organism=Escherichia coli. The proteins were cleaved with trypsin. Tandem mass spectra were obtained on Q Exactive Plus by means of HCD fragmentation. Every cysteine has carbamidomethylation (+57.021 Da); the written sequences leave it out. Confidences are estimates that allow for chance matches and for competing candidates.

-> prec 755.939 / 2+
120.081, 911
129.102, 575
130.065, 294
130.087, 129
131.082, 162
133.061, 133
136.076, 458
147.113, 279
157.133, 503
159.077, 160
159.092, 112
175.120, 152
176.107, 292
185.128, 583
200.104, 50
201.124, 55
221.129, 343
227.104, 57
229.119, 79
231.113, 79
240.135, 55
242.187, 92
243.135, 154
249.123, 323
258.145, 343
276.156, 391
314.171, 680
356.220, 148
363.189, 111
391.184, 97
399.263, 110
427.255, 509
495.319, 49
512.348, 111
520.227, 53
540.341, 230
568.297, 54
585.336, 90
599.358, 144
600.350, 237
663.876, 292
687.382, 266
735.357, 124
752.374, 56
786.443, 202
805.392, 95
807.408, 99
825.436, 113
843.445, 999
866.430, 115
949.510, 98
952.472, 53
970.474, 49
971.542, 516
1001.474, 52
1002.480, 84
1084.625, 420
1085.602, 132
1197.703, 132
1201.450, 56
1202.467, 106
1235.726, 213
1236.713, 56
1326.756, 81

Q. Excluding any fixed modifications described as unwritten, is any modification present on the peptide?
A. Modifications to report: none.

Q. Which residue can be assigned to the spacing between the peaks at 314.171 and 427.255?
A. Difference 113.084, in line with leucine or isoleucine (L/I) (residue mass 113.084).

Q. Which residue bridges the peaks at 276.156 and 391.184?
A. They sit 115.028 apart, and that matches aspartate (D) (residue mass 115.027).

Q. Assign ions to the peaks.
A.
| m/z | ion |
|---|---|
| 129.102 | y1-H2O |
| 130.087 | y1-NH3 |
| 147.113 | y1 |
| 157.133 | a2 |
| 185.128 | b2 |
| 242.187 | int. LK |
| 243.135 | int. LE |
| 258.145 | y2-H2O |
| 276.156 | y2 |
| 314.171 | b3 |
| 356.220 | int. LEL |
| 391.184 | y3 |
| 399.263 | a4 |
| 427.255 | b4 |
| 512.348 | a5 |
| 520.227 | y4 |
| 540.341 | b5 |
| 568.297 | int. PLLED |
| 599.358 | y10++ |
| 663.876 | y11++ |
| 825.436 | y7-H2O |
| 843.445 | y7 |
| 971.542 | y8 |
| 1084.625 | y9 |
| 1197.703 | y10 |
| 1235.726 | b11 |
| 1326.756 | y11 |

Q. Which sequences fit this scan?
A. ALELLKPLLEDEK
Conf.: confident, 99%

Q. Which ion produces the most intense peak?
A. At m/z 843.445 the ion is y7, which denotes the last 7 residues (PLLEDEK), charge 1+.

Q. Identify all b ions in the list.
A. b2, b3, b4, b5 and b11.

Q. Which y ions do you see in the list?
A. y1, y2, y3, y4, y7, y8, y9, y10 and y11.

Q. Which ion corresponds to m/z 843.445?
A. The ion y7 gives the peak at m/z 843.445; it corresponds to the last 7 residues (PLLEDEK), charge 1+.